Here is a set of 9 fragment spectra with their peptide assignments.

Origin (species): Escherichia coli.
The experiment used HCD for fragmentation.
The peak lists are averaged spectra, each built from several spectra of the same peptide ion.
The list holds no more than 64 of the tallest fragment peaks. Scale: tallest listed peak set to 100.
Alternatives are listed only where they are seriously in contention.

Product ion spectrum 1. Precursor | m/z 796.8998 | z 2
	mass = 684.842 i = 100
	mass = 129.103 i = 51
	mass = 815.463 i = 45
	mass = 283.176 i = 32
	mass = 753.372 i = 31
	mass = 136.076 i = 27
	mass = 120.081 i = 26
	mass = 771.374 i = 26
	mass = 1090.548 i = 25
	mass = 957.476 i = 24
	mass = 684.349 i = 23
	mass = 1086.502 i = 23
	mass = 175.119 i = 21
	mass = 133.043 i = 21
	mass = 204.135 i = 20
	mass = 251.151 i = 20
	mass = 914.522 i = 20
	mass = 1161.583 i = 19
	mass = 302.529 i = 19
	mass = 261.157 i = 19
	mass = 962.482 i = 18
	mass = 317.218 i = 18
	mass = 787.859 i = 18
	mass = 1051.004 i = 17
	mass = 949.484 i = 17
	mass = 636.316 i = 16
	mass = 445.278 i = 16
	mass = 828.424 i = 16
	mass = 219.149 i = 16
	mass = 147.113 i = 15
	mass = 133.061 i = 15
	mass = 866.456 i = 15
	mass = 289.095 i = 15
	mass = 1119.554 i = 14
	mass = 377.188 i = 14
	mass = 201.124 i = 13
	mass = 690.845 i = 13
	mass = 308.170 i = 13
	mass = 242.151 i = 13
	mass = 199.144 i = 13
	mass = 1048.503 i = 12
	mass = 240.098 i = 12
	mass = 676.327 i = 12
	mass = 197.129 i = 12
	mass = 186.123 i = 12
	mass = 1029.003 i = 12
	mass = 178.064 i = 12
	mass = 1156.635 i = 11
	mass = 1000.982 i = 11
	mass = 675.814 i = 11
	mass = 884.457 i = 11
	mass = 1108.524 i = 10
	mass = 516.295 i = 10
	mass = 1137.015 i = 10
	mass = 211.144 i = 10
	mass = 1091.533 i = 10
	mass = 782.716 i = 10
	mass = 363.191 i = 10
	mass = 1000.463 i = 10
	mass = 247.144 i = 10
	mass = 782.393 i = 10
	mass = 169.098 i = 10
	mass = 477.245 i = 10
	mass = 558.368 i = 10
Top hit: FVGQAGAMDVTPLMR
Estimated probability: 0.90
Explained peaks:
Imm-F	120.081
y1	175.119
a2	219.149
b2	247.144
y4	516.295
y12-H2O++	636.316
y8	962.482
y10	1090.548
y11	1161.583

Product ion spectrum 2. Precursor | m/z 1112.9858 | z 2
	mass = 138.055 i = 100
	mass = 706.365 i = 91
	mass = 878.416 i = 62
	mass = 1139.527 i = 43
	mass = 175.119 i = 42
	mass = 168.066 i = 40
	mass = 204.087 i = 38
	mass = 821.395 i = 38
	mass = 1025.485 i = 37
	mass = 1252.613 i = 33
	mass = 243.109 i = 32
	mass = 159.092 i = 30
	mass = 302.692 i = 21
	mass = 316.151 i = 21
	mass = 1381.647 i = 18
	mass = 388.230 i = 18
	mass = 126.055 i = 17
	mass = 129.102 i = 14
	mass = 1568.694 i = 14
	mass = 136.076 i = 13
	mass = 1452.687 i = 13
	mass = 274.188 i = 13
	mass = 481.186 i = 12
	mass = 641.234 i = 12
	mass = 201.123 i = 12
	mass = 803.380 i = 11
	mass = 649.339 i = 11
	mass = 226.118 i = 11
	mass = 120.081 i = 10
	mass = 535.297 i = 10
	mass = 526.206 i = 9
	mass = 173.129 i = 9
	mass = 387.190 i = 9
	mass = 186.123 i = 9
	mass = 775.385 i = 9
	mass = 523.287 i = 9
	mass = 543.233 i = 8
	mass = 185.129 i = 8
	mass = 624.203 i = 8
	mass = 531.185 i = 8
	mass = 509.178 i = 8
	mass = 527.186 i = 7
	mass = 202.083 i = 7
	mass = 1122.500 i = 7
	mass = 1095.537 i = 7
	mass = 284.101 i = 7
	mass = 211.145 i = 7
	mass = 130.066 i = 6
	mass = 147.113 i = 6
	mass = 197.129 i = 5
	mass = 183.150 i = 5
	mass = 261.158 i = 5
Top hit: GGQWNDDAELNFGN(+0.98)GNFNVR
Estimated probability: 0.99
Explained peaks:
Imm-F	120.081
Imm-W	159.092
y1	175.119
b3	243.109
y2	274.188
y3	388.230
b5-NH3	526.206
int(WNDD)	531.185
y4	535.297
b5	543.233
b6-NH3	641.234
y5	649.339
y6	706.365
y7	821.395
y8	878.416
y9	1025.485
y10-NH3	1122.500
y10	1139.527
y11	1252.613
y12	1381.647
y13	1452.687

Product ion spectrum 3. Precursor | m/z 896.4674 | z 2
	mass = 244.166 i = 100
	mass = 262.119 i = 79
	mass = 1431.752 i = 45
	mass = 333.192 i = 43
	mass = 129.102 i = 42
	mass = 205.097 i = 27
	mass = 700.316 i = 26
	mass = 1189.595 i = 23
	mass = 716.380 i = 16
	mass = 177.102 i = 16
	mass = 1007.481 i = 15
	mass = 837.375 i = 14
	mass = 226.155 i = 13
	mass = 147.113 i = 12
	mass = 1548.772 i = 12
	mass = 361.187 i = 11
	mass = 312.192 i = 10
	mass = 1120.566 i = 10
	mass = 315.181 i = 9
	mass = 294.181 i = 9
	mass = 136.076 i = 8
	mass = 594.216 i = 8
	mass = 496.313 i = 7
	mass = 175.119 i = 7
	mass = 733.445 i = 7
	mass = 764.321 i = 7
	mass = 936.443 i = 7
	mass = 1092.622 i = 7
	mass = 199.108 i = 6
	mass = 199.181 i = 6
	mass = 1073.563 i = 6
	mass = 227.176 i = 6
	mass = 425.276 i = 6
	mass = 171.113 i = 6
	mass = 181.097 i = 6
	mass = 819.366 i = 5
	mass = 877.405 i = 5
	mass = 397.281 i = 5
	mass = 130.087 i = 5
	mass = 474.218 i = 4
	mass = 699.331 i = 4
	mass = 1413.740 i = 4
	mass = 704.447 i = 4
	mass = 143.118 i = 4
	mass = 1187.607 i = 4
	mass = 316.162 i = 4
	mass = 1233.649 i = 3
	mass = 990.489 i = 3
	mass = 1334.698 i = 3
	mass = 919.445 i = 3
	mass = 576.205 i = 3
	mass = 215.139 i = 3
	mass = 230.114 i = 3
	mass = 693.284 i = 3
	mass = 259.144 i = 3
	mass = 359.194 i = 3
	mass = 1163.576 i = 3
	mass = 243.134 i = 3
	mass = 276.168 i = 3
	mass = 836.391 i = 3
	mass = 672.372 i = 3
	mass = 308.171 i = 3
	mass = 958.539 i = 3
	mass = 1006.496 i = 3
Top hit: GFGVPTLIAVHPEN(+0.98)DPK
Estimated probability: 0.99
Explained peaks:
y1-H2O	129.102
y1-NH3	130.087
int(AV-CO)	143.118
y1	147.113
int(AV)	171.113
a2	177.102
int(PT-H2O)	181.097
int(PT)	199.108
int(LI-CO)	199.181
b2	205.097
int(TL)	215.139
y2-H2O	226.155
int(LI)	227.176
y2	244.166
b3	262.119
int(PTL-H2O)	294.181
int(AVH)	308.171
int(PTL)	312.192
a4	333.192
y3	359.194
b4	361.187
int(LIAV)	397.281
int(PTLI)	425.276
y4	474.218
int(PTLIA)	496.313
b7	672.372
y6	700.316
y13++	716.380
y7-H2O	819.366
y7	837.375
y8	936.443
y9	1007.481
b11	1092.622
y10	1120.566
y11	1233.649
y12	1334.698
y13-H2O	1413.740
y13	1431.752
b15	1548.772

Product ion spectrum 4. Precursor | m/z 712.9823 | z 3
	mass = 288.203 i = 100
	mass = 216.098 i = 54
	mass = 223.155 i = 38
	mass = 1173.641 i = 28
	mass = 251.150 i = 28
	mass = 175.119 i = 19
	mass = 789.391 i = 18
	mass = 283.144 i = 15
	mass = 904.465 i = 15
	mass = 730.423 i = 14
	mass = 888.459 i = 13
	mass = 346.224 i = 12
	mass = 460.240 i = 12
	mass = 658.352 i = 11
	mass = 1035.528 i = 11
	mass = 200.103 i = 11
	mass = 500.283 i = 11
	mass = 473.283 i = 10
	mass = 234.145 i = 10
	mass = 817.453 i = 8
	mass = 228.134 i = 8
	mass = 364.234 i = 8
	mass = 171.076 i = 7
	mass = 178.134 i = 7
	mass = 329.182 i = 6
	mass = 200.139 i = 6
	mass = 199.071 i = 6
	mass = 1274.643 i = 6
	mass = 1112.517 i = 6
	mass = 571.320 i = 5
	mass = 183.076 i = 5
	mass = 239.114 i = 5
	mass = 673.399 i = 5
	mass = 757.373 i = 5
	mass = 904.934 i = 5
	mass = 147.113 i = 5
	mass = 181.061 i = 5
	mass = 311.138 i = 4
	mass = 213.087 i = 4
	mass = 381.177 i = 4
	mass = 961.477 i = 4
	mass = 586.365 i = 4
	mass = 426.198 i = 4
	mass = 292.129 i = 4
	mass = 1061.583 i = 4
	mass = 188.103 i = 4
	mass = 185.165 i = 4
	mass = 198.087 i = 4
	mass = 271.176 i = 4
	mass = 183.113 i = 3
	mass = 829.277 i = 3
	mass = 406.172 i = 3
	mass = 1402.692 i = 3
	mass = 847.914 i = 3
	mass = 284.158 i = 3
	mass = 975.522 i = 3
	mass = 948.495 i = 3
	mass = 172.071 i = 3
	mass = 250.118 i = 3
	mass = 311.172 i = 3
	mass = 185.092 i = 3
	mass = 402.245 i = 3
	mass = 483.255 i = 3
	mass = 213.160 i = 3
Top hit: FYN(+0.98)GDC(+57.02)AMTTASSGSLANIR
Estimated probability: 0.99
Explained peaks:
y1	175.119
y2-NH3	271.176
a2	283.144
y2	288.203
b2	311.138
int(GSLA)	329.182
y3	402.245
y4	473.283
y5	586.365
y6	673.399
y7	730.423
y8	817.453
b7	829.277
y10	975.522

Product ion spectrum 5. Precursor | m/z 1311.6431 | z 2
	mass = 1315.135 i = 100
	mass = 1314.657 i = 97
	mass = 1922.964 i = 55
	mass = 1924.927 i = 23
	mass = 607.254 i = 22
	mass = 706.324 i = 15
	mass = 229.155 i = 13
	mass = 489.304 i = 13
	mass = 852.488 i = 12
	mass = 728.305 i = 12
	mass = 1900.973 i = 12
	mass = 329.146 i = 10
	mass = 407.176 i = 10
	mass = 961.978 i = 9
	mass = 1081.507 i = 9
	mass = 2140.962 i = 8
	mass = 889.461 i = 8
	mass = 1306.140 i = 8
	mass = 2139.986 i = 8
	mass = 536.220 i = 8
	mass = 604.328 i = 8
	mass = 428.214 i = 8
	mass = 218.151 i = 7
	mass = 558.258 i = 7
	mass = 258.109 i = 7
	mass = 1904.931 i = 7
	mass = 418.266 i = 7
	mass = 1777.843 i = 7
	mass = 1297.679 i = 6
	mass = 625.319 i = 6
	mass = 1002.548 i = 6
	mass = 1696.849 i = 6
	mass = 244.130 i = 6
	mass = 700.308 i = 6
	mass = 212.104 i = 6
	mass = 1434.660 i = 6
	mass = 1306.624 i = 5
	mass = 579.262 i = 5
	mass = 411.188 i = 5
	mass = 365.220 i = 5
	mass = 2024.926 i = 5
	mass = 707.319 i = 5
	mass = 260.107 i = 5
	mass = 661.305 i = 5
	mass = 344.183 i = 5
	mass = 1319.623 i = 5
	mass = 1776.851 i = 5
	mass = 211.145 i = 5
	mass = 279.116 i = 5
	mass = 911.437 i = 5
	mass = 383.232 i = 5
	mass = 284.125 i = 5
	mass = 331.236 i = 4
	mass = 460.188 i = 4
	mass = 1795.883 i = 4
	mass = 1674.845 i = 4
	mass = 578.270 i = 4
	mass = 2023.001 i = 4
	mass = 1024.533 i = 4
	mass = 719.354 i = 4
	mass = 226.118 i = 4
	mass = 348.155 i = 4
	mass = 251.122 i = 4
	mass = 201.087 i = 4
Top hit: FMQEAVPEGTGAM(+15.99)AAIIGLDDASIAK
Estimated probability: 0.99
Explained peaks:
y2	218.151
a2	251.122
b2	279.116
y3	331.236
b3	407.176
y4	418.266
y5	489.304
b4	536.220
a5	579.262
y6	604.328
b5	607.254
b6	706.324
b6 M+1	707.319
y7	719.354
y9	889.461
y10	1002.548

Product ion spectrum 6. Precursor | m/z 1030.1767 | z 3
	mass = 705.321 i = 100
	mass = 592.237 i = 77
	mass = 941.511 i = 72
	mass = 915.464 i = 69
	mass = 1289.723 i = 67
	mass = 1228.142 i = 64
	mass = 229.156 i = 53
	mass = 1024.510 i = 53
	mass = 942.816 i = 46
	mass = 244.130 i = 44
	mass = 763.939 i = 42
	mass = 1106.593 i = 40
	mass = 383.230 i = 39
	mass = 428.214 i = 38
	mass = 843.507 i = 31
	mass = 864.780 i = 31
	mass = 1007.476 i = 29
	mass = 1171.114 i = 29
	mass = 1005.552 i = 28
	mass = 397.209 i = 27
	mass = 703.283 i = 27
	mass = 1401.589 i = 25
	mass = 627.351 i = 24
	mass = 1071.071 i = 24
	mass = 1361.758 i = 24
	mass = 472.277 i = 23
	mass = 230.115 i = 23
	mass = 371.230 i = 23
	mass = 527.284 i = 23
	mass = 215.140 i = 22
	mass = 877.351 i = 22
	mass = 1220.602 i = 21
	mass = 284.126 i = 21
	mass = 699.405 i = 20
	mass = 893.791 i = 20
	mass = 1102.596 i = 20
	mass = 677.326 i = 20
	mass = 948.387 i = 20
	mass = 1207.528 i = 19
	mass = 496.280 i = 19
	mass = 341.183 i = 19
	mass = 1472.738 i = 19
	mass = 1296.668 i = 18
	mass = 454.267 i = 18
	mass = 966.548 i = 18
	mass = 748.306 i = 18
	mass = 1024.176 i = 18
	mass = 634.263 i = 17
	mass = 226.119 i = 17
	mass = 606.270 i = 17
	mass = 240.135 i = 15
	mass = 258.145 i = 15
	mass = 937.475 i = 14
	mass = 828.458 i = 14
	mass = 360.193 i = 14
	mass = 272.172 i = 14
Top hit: FDFSHNEAMKPEEIRAVEDLVNTQIR
Estimated probability: 0.90
Explained peaks:
a5	606.270
b5	634.263
b6	748.306
y13++	763.939
y14++	828.458
y7	843.507
b7	877.351
y23+++	893.791
y16++	941.511
y24+++	942.816
b8	948.387
y17++	1005.552
prec-H2O+++	1024.176
prec-NH3+++	1024.510
y18++	1071.071
y19++	1106.593
y20++	1171.114
b10	1207.528
y21++	1228.142
y22++	1296.668

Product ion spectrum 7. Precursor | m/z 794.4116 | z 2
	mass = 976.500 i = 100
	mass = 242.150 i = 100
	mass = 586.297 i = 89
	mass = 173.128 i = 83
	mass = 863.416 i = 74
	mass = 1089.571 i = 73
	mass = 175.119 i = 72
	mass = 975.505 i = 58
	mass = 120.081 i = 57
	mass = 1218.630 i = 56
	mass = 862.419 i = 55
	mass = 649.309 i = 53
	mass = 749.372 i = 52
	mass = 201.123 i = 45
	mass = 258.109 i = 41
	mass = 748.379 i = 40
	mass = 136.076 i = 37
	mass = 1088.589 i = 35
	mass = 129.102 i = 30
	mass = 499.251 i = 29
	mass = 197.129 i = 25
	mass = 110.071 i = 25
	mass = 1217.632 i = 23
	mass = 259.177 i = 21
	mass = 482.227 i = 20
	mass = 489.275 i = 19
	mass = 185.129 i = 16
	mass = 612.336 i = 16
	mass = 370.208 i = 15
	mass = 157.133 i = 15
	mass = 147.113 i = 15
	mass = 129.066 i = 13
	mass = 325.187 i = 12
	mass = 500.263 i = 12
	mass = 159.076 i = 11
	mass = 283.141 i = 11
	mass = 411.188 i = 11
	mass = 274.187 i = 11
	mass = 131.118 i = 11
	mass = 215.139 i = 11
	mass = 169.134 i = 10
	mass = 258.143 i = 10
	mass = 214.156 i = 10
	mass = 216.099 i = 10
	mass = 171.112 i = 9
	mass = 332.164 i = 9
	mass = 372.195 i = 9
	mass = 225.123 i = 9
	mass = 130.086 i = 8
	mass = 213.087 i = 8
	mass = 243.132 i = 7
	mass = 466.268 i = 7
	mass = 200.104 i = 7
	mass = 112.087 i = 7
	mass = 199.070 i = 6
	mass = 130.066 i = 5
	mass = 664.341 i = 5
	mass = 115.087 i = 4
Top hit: GALQEILN(+0.98)VC(+57.02)SQVR
Estimated probability: 0.99
Explained peaks:
Imm-R-NH3	112.087
b2	129.066
int(AL-CO)	157.133
y1	175.119
int(AL)	185.129
a3	214.156
int(EI-CO)	215.139
int(SQ)	216.099
int(EI-H2O)	225.123
b3	242.150
int(EI)	243.132
int(QE)	258.109
y2	274.187
b4	370.208
b5-NH3	482.227
y4	489.275
b5	499.251
b5 M+1	500.263
b6	612.336
y5	649.309
y6	748.379
y9	1089.571

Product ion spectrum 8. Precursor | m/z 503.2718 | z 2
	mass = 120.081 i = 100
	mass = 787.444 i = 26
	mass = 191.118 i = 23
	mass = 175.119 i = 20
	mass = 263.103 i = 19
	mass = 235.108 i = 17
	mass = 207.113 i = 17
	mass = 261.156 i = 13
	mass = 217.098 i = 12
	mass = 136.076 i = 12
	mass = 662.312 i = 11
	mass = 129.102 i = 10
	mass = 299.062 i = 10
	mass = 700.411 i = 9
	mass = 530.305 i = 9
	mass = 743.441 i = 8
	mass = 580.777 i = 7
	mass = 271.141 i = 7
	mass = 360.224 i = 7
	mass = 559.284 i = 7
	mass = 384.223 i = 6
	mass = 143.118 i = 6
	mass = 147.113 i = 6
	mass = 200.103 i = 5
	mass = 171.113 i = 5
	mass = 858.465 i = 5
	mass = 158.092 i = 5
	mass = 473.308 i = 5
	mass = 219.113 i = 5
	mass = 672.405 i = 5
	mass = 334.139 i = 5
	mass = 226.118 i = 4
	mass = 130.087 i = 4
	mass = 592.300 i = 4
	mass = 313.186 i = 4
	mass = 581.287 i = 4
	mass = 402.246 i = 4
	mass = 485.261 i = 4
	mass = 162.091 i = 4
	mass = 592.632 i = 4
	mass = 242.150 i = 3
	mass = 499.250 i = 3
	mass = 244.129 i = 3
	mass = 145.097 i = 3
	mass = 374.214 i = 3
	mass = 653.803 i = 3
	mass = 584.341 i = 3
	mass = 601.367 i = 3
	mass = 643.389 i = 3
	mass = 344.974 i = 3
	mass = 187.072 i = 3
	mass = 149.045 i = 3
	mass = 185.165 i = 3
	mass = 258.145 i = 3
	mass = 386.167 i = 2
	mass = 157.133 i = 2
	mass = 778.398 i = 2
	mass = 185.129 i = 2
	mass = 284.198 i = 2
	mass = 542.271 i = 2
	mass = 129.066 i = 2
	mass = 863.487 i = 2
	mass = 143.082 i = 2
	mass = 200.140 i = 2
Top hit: FDAAQLVNK
Estimated probability: 0.99
Explained peaks:
Imm-F	120.081
y1-H2O	129.102
y1-NH3	130.087
int(AA)	143.082
y1	147.113
int(DA)	187.072
int(AQ)	200.103
a2	235.108
int(QL)	242.150
y2-NH3	244.129
y2	261.156
b2	263.103
int(AAQ)	271.141
int(AQL)	313.186
b3	334.139
y3	360.224
int(AAQL)	384.223
int(DAAQ)	386.167
y4	473.308
y5-NH3	584.341
y5	601.367
y6	672.405
y7	743.441
y8	858.465

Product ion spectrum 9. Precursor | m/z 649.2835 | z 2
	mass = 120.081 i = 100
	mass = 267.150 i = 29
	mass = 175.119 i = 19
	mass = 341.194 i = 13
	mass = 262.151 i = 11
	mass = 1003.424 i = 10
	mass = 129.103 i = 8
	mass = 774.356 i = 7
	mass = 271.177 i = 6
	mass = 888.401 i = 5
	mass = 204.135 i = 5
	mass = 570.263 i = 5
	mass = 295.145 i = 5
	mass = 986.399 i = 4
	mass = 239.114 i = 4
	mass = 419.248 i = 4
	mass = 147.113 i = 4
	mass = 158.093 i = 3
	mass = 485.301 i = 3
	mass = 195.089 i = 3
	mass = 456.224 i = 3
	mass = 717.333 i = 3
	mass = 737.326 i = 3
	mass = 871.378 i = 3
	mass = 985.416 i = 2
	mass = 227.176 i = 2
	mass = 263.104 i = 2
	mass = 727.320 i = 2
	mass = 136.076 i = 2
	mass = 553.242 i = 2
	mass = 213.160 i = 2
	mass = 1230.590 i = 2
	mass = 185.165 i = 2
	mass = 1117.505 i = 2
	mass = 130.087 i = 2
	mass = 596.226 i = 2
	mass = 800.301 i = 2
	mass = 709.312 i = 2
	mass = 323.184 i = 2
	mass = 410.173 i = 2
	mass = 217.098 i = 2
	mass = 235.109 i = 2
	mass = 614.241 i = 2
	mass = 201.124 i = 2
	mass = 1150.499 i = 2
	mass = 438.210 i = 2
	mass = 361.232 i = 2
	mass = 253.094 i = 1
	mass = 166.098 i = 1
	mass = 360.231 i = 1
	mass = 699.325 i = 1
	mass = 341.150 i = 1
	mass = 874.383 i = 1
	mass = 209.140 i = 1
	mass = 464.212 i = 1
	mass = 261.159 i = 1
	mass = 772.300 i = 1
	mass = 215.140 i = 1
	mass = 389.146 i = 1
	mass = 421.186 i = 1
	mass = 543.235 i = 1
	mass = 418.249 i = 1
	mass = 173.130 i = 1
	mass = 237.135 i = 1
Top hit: FFDNGFNDHGK
Estimated probability: 0.99
Explained peaks:
Imm-F	120.081
y1-H2O	129.103
y1-NH3	130.087
y1	147.113
int(HG)	195.089
y2	204.135
int(FD-CO)	235.109
int(DH)	253.094
int(FD)	263.104
a2	267.150
b2	295.145
y3-H2O	323.184
y3	341.194
b3	410.173
y4-H2O	438.210
y4	456.224
y5-NH3	553.242
y5	570.263
y6-H2O	699.325
y6	717.333
y7	774.356
y8-NH3	871.378
y8	888.401
y9-H2O	985.416
y9-NH3	986.399
y9	1003.424
y10	1150.499